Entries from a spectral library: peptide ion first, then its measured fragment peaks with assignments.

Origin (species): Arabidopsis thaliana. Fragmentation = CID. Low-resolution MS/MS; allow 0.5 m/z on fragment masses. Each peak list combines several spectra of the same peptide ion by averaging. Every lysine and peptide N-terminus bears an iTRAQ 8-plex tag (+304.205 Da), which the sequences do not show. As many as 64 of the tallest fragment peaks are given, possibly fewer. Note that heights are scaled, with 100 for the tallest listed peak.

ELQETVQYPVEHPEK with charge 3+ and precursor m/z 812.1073
m/z=407.90, I=12 [y4++]
m/z=434.33, I=19 [b1+ or y1-NH3+]
m/z=451.42, I=38 [y1+]
m/z=547.43, I=12 [b2+]
m/z=570.51, I=47 [y7++]
m/z=648.56, I=23 [b8++]
m/z=651.79, I=13 [y8++]
m/z=675.39, I=16 [b3+]
m/z=676.38, I=15
m/z=677.42, I=100 [y3+]
m/z=678.38, I=26 [y3+ M+1]
m/z=707.25, I=13
m/z=752.68, I=14
m/z=775.75, I=43
m/z=776.90, I=16
m/z=780.78, I=17
m/z=781.62, I=21
m/z=789.30, I=13
m/z=790.14, I=13
m/z=793.14, I=12
m/z=794.04, I=13
m/z=796.45, I=21 [y4-H2O+]
m/z=800.01, I=17
m/z=802.01, I=21 [b11-H2O++]
m/z=803.65, I=12
m/z=804.50, I=14 [b4+]
m/z=865.75, I=15
m/z=866.68, I=15
m/z=879.71, I=57 [b12++]
m/z=880.65, I=22
m/z=884.55, I=16
m/z=887.43, I=16 [b5-H2O+]
m/z=926.66, I=16
m/z=927.62, I=12
m/z=986.61, I=13 [b6-H2O+]
m/z=987.65, I=29
m/z=988.40, I=20
m/z=990.51, I=20
m/z=991.66, I=12
m/z=992.81, I=16 [b14++ or y14-NH3++]
m/z=1001.30, I=24 [y14++]
m/z=1004.64, I=20 [b6+]
m/z=1057.27, I=18
m/z=1065.05, I=15
m/z=1065.83, I=70
m/z=1066.79, I=31
m/z=1106.79, I=15
m/z=1108.91, I=21
m/z=1109.73, I=17
m/z=1132.56, I=45 [b7+]
m/z=1133.74, I=28 [b7+ M+1]
m/z=1135.75, I=17
m/z=1136.85, I=23
m/z=1137.95, I=24
m/z=1138.78, I=14
m/z=1139.73, I=46 [y7+]
m/z=1140.66, I=21 [y7+ M+1]
m/z=1145.38, I=16
m/z=1146.39, I=15
m/z=1147.32, I=16
m/z=1295.68, I=47 [b8+]
m/z=1296.79, I=30 [b8+ M+1]
m/z=1620.96, I=16 [b11+]
m/z=1621.83, I=12 [b11+ M+1]
Est. probability: 0.99

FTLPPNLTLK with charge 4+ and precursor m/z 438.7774
m/z=226.34, I=6
m/z=268.23, I=2
m/z=282.68, I=22 [y2++]
m/z=305.33, I=2
m/z=309.53, I=2
m/z=324.68, I=31
m/z=325.87, I=2
m/z=333.18, I=4
m/z=333.93, I=13
m/z=356.88, I=2
m/z=363.07, I=56
m/z=375.84, I=2
m/z=381.66, I=3
m/z=385.00, I=3
m/z=390.99, I=31
m/z=391.87, I=2
m/z=397.08, I=9
m/z=400.64, I=3
m/z=403.03, I=4
m/z=404.29, I=13
m/z=405.48, I=3
m/z=416.98, I=4
m/z=420.54, I=2
m/z=422.70, I=54
m/z=423.43, I=7
m/z=425.74, I=6
m/z=426.50, I=2
m/z=428.69, I=70
m/z=430.00, I=100
m/z=449.26, I=11
m/z=450.14, I=7
m/z=451.39, I=75 [y1+]
m/z=452.31, I=16
m/z=478.93, I=2
m/z=484.33, I=2
m/z=495.34, I=6
m/z=505.24, I=3
m/z=506.29, I=2
m/z=517.96, I=4
m/z=523.42, I=3
m/z=535.31, I=23
m/z=536.27, I=3
m/z=543.84, I=63 [y7++]
m/z=544.58, I=41 [b7++]
m/z=545.59, I=2
m/z=553.40, I=6 [b2+]
m/z=564.39, I=28 [y2+]
m/z=565.46, I=4 [y2+ M+1]
m/z=576.68, I=8
m/z=577.46, I=5
m/z=585.83, I=11 [b8-H2O++]
m/z=586.53, I=4
m/z=591.50, I=2
m/z=593.43, I=2
m/z=595.00, I=16 [b8++]
m/z=600.34, I=5
m/z=618.52, I=3
m/z=642.67, I=6
m/z=648.32, I=3
m/z=651.05, I=6
m/z=665.59, I=2 [y3+]
m/z=666.45, I=20 [b3+]
m/z=667.37, I=7 [b3+ M+1]
m/z=673.69, I=7
Est. probability: 0.99

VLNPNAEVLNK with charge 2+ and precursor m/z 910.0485
m/z=631.39, I=75 [b3+]
m/z=632.49, I=24 [b3+ M+1]
m/z=678.50, I=12 [y3+]
m/z=777.57, I=18 [y4+]
m/z=821.47, I=20
m/z=1043.65, I=7
m/z=1141.72, I=17 [b8+]
m/z=1170.75, I=14 [y8-H2O+]
m/z=1171.71, I=13
m/z=1188.65, I=100 [y8+]
m/z=1254.71, I=17 [b9+]
m/z=1255.77, I=9 [b9+ M+1]
m/z=1302.74, I=33 [y9+]
m/z=1303.78, I=19 [y9+ M+1]
m/z=1368.79, I=19 [b10+]
m/z=1369.88, I=11 [b10+ M+1]
m/z=1415.86, I=46 [y10+]
m/z=1511.88, I=32
m/z=1514.89, I=76
m/z=1515.85, I=39
m/z=1598.89, I=18
m/z=1675.03, I=10
m/z=1676.03, I=8
Est. probability: 0.99